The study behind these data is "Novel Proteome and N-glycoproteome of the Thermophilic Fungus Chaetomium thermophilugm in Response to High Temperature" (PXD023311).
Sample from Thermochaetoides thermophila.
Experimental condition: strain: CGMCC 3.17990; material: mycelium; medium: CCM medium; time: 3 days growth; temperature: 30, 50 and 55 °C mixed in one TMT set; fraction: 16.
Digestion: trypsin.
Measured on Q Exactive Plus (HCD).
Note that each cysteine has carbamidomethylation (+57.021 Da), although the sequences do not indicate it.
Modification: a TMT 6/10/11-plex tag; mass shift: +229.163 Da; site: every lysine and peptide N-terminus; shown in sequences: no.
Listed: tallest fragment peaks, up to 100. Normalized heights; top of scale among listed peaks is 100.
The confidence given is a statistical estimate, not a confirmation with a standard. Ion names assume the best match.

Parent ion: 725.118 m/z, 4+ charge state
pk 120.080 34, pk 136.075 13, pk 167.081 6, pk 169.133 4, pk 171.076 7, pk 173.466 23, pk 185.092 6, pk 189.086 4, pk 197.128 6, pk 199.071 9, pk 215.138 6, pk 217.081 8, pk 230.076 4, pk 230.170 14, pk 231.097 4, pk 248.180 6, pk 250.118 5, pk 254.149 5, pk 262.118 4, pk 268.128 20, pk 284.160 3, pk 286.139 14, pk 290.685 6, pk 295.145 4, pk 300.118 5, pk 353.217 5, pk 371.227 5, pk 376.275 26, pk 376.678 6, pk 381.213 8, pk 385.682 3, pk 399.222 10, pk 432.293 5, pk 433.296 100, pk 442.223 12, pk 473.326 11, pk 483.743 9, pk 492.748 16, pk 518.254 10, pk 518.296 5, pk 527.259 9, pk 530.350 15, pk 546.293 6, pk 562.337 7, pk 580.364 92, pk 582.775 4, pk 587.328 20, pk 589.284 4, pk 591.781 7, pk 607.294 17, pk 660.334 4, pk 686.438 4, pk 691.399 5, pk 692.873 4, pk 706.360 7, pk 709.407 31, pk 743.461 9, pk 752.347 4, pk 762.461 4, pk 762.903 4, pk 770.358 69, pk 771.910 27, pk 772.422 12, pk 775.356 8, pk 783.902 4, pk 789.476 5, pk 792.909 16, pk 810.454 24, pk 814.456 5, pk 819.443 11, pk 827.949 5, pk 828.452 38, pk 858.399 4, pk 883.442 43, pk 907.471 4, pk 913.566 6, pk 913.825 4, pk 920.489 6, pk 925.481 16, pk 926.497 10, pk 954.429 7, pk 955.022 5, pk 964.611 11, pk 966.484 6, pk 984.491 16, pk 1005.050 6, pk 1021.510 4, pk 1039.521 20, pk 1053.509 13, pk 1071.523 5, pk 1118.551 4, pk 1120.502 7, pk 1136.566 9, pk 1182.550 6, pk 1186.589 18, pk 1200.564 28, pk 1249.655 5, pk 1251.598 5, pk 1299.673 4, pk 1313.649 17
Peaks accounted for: y1 +K 376.275, y2 +G 433.296, y3 +F 580.364, y3 2+ 290.685, y4 +E 709.407, y5 +T 810.454, y6 +D 925.481, y7 +N 1039.521, y8 +F 1186.589, y9 +L 1299.673, y12 2+ +PST 792.909, b3 +M(ox)ET 607.294, b4 +Y 770.358, b5 +L 883.442, b6 +T 984.491, b7 +S 1071.523, b8 +E 1200.564, b9 +L 1313.649, y4-H2O 691.399, y6-H2O 907.471, y7-H2O 1021.510, y12-H2O 2+ 783.902, b3-H2O 589.284, b4-CH4SO 706.360, b4-H2O 752.347, b5-CH4SO 819.443, b6-CH4SO 920.489, b6-H2O 966.484, b7-H2O 1053.509, b8-CH4SO 1136.566, b8-H2O 1182.550, b9-CH4SO 1249.655, PS-H2O internal 167.081, TS-H2O internal 171.076, PS internal 185.092, TS internal 189.086, LT-H2O internal 197.128, SE-H2O internal 199.071, LT internal 215.138, SE internal 217.081, ND internal 230.076, ET internal 231.097, FN internal 262.118, PST-H2O internal 268.128, PST internal 286.139, LPST internal 399.222, PSTLF internal 546.293, PSTLFN internal 660.334, imm F 120.080, imm Y 136.075, cleaved tag 230.170
Match: M(ox)ETYLTSELPSTLFNDTEFGK
Estimated confidence: 99%
Modifications: oxidation on M1
Taxon: Chaetomium thermophilum
Neutral mass: 2896.443 Da
Residues the ladder does not order: M1-T3, P10-T12